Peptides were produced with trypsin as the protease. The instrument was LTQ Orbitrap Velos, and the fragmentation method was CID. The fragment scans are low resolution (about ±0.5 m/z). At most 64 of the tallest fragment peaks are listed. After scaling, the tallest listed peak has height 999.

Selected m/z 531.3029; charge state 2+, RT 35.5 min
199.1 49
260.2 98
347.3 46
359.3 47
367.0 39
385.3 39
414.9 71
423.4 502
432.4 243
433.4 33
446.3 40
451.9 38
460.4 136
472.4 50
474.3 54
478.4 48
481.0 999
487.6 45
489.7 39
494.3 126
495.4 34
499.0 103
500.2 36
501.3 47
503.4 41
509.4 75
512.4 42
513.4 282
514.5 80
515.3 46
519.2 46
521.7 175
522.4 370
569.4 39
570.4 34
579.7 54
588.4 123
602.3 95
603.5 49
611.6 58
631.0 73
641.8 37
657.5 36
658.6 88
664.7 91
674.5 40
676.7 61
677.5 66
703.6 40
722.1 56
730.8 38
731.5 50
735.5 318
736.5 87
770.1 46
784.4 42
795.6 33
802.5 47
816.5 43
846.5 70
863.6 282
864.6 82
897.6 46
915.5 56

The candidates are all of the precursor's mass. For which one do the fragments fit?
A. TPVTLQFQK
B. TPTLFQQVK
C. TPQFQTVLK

Best fit: C

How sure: very strong
Ion assignments: 260.2 = y2, 359.3 = y3, 423.4 = y7-H2O²⁺, 432.4 = y7²⁺, 460.4 = y4, 474.3 = b4, 481.0 = y8²⁺, 522.4 = p-H2O²⁺, 588.4 = y5, 602.3 = b5, 603.5 = b5 iso1, 735.5 = y6, 736.5 = y6 iso1, 784.4 = b7-H2O, 802.5 = b7, 846.5 = y7-NH3, 863.6 = y7, 864.6 = y7 iso1, 897.6 = b8-H2O, 915.5 = b8